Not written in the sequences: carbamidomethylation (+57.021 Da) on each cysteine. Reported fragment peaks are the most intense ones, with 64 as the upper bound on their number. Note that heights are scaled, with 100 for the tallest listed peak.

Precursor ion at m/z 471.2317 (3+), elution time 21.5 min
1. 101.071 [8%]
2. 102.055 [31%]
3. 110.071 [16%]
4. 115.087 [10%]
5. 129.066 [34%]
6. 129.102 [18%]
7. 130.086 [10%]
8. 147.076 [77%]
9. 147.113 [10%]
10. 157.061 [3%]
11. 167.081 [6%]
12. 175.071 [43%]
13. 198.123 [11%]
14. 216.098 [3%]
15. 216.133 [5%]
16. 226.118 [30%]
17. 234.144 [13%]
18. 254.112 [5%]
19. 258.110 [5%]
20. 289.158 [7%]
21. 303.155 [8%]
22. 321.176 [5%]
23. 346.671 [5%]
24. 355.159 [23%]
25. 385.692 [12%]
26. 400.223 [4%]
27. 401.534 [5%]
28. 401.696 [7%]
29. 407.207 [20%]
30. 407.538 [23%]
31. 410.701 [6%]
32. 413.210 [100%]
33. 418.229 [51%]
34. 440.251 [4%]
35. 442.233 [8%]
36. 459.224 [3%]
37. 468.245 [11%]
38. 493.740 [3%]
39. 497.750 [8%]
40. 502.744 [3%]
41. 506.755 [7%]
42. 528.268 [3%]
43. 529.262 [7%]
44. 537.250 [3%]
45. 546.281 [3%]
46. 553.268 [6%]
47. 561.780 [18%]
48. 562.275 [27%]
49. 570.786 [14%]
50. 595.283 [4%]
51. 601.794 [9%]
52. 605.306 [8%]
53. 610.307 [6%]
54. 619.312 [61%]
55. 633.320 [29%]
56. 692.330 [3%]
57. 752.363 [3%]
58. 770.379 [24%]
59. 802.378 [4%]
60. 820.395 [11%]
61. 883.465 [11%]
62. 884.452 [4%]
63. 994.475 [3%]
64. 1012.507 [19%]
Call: SSPQEIHSQPSSK 99%
Formula: C58H94N18O23 | Calculated mass: 1410.6739 Da | Precursor error: -0.5 ppm | Matched intensity: 80% | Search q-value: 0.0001 | Measured neutral mass: 1410.673 Da | Stretches of unproven order: none
Fragment ions: 101.071 imm Q, 102.055 imm E, 110.071 imm H, 129.102 y1-18, 130.086 y1-17, 147.076 a2, 147.113 y1, 157.061 b2-18, 175.071 b2, 198.123 internal-PQ-28, 216.098 internal-SQ, 216.133 y2-18, 226.118 internal-PQ, 234.144 y2, 254.112 b3-18, 258.110 internal-QE, 321.176 y3, 355.159 internal-PQE, 385.692 y7^2, 400.223 y4-18, 413.210 y11^3, 418.229 y4, 442.233 y8^2, 468.245 internal-PQEI, 497.750 y9-18^2, 506.755 y9^2, 529.262 y5-17, 537.250 b10-18^2, 546.281 y5, 561.780 y10-18^2, 562.275 y10-17^2, 570.786 y10^2, 605.306 internal-PQEIH, 610.307 y11-18^2, 619.312 y11^2, 633.320 y6, 752.363 y7-18, 770.379 y7, 883.465 y8, 1012.507 y9

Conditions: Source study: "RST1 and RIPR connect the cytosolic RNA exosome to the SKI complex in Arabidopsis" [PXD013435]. organism=Arabidopsis thaliana. Sample details: strain: Col-0; material: flower buds. The peptides result from digestion with trypsin. The mass spectrometer used for acquisition was Q Exactive.